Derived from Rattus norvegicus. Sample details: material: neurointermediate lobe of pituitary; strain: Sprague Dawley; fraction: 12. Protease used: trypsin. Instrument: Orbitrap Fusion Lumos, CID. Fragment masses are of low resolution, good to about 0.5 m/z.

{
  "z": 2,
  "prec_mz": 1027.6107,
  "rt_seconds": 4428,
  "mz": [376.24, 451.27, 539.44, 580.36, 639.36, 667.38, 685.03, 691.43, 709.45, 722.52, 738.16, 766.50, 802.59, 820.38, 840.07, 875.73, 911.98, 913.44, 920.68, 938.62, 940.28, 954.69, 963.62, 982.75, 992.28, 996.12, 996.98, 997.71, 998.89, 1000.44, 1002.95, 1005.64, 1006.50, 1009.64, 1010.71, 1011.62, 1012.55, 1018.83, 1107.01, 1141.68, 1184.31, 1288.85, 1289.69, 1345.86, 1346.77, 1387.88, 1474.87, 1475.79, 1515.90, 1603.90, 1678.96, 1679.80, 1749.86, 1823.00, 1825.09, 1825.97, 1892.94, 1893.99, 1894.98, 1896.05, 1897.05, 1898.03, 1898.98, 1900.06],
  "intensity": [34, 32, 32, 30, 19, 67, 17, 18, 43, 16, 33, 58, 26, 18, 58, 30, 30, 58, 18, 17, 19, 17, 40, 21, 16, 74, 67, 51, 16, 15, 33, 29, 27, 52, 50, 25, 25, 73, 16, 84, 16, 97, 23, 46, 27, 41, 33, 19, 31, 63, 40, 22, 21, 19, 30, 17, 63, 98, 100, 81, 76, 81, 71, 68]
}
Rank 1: (tmtpro)-AYQVFK(tmtpro)EEK(tmtpro)
Confidence: very high, 99%
PTMs: a TMTpro tag on the N-terminus, a TMTpro tag on K6 and a TMTpro tag on K9
Chemical formula: C77[13C]21H155N15[15N]6O25
Matched intensity: 43%
Cleavages seen: 8 of 8
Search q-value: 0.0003
Protein: LanC like glutathione S-transferase 2 (Lancl2, A0ABK0LJ32)
Protein positions: 398-406
Species: Rattus norvegicus
Measured neutral mass: 2053.207 Da
Order taken from the database: none
Fragment matches: b1 at 376.24, y1 at 451.27, b2 at 539.44, y2 at 580.36, a3 at 639.36, b3 at 667.38, y3-H2O at 691.43, y3 at 709.45, b7++ at 738.16, b4 at 766.50, b8++ at 802.59, y8++ at 840.07, b5 at 913.44, p-H2O++ at 1018.83, y4 at 1141.68, y5 at 1288.85, y5 isotope at 1289.69, b6 at 1345.86, b6 isotope at 1346.77, y6 at 1387.88, b7 at 1474.87, b7 isotope at 1475.79, y7 at 1515.90, b8 at 1603.90, y8 at 1678.96, y8 isotope at 1679.80